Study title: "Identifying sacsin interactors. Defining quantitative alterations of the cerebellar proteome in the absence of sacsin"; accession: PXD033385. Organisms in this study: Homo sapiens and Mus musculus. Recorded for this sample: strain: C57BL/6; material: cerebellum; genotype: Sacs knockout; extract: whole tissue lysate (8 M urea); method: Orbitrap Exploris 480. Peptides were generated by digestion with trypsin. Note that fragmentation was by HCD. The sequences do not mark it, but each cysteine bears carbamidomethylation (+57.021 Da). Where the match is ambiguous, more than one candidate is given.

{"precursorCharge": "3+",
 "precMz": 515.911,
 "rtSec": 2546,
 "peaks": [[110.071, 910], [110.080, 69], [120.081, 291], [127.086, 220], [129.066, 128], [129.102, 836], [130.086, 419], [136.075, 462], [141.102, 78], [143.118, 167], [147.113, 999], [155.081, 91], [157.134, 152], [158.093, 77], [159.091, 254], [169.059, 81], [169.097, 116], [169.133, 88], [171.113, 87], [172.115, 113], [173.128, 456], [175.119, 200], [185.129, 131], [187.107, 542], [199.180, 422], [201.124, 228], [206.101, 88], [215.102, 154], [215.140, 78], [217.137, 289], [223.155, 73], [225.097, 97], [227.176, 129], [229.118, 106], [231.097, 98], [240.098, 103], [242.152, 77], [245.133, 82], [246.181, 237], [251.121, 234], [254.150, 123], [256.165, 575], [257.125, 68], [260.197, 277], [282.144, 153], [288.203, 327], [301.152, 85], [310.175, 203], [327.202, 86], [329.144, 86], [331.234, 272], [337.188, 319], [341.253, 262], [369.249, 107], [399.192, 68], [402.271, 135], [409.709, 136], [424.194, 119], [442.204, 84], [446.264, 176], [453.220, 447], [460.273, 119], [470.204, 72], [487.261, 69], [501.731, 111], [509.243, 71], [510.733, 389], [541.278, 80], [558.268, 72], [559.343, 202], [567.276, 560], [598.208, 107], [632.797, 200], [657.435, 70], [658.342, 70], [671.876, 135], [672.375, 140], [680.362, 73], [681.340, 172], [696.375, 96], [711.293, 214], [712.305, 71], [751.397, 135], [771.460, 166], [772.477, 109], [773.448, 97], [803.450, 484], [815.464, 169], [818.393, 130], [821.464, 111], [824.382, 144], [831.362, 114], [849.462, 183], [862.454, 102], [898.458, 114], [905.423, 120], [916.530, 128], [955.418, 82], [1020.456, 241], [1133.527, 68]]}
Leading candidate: [-18.0106]-EGLMLDSHEELYK
Probability: 75%
Lower-ranked matches: other - 25%
Peak labels: {"y1": 147.11, "y2": 310.18, "y5": 681.34, "y6": 818.39, "y6 2+": 409.71, "y7": 905.42, "y7 2+": 453.22, "y8": 1020.46, "y8 2+": 510.73, "y9": 1133.53, "y9 2+": 567.28, "y10 2+": 632.80, "b2": 169.06, "b3": 282.14, "y1-H2O": 129.10, "y1-NH3": 130.09, "y8-H2O 2+": 501.73, "y9-H2O 2+": 558.27, "b8-H2O 2+": 424.19, "a3": 254.15, "imm(H)": 110.07, "imm(Y)": 136.08}